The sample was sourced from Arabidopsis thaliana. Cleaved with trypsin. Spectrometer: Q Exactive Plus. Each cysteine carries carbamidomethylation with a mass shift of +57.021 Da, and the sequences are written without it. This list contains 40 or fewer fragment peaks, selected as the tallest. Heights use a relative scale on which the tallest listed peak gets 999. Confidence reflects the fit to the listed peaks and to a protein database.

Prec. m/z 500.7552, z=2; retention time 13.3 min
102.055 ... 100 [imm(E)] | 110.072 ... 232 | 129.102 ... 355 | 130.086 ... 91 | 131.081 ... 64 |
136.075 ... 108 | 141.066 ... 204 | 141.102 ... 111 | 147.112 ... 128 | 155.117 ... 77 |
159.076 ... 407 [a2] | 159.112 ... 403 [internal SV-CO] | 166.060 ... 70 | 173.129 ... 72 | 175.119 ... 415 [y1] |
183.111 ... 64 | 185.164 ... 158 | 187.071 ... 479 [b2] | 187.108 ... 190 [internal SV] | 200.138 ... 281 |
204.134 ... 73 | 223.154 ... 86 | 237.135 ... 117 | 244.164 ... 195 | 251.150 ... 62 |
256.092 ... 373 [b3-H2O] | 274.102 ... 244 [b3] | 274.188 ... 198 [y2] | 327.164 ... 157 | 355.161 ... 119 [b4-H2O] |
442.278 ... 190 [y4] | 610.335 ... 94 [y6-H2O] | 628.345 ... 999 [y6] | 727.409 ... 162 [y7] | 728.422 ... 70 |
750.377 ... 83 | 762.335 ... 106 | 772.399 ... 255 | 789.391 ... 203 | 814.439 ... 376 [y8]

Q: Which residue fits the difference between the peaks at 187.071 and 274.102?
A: The distance between the peaks is 87.031, which fits the residue mass of serine (S), 87.032.

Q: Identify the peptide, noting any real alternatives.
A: GESVEGPAVR
Assignment confidence: 99%